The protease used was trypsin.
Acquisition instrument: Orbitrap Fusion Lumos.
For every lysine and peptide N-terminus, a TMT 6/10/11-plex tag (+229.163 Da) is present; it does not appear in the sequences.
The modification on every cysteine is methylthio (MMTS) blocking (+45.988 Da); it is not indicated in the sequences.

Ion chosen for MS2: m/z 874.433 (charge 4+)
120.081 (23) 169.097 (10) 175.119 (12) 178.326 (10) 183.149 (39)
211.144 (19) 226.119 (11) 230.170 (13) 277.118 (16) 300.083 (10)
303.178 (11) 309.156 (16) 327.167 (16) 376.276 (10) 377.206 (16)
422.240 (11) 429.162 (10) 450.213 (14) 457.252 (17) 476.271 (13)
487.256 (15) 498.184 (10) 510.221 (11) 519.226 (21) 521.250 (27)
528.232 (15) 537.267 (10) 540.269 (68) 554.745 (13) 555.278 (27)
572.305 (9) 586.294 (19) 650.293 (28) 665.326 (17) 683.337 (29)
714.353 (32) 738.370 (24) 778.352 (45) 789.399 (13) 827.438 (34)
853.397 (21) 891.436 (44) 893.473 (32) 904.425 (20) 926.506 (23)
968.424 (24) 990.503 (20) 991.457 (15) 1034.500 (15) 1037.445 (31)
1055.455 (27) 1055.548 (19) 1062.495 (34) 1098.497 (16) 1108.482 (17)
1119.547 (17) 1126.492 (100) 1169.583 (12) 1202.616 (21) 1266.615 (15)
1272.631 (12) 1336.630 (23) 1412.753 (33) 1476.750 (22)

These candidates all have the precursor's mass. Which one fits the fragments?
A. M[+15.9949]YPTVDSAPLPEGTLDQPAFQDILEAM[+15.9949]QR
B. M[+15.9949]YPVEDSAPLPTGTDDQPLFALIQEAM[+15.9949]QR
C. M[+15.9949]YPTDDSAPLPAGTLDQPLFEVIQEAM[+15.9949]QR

(C)

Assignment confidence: firm
Fragment assignments: 1126.49 b8 | 540.27 b2 | 778.35 y6 | 891.44 y7 | 183.15 internal PL-CO | 1062.50 b8-CH4SO | 827.44 y7-CH4SO | 1412.75 y12-CH4SO | 714.35 y6-CH4SO | 1037.45 b7-H2O | 650.29 y5 | 555.28 internal PAGTLD | 1055.46 b7 | 521.25 y4 | 738.37 b4 | 968.42 b6 | 926.51 y8-CH4SO | 120.08 imm. F | 1336.63 b10 | 1476.75 y12 | 853.40 b5 | 1202.62 y10-CH4SO | 904.43 b6-CH4SO | 990.50 y8 | 1055.55 y9-CH4SO | 211.14 internal PL | 586.29 y5-CH4SO | 457.25 y4-CH4SO | 1119.55 y9 | 1108.48 b8-H2O | 377.21 b1 | 277.12 internal FE | 1098.50 a8 | 327.17 internal PAGT | 991.46 b7-CH4SO | 1266.62 y10 | 487.26 internal PLFE | 450.21 y3 | 476.27 b2-CH4SO | 230.17 cleaved tag | 789.40 b5-CH4SO | 1272.63 b10-CH4SO | 175.12 y1 | 303.18 y2 | 226.12 internal QP | 429.16 internal PTDD | 169.10 internal AP